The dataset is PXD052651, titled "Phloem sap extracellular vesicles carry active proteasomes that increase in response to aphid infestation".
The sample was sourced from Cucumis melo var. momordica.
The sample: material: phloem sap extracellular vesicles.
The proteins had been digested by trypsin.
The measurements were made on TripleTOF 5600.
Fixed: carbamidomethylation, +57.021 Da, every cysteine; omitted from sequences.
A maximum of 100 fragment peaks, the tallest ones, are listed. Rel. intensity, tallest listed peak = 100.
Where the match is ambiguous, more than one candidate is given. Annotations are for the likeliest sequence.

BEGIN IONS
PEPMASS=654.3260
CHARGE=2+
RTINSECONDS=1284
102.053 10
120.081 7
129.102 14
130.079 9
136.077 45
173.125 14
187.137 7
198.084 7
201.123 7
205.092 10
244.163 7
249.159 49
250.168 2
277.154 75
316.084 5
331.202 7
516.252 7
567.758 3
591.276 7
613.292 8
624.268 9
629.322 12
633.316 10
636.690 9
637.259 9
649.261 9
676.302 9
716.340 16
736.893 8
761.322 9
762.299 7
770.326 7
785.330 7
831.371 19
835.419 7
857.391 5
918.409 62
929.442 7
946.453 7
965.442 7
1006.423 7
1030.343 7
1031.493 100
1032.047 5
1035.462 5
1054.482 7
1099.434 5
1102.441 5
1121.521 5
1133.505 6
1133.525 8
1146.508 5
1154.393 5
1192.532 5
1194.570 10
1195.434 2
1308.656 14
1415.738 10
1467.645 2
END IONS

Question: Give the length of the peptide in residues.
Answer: Its length is 12 residues.

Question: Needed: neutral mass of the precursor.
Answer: Neutral mass: 1306.637 Da; formula: (m/z − 1.00728) × 2.

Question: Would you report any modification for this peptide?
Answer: Negative.

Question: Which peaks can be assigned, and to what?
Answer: 129.102 (y1-H2O), 136.077 (imm Y), 201.123 (int. LS), 244.163 (y2), 249.159 (a2), 277.154 (b2), 331.202 (y3), 516.252 (y10++), 629.322 (y6), 831.371 (y8), 918.409 (y9), 1031.493 (y10), 1194.570 (y11)

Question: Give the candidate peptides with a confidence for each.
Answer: IYLSDSPNSSPK - 99%

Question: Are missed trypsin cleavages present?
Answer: No site was missed.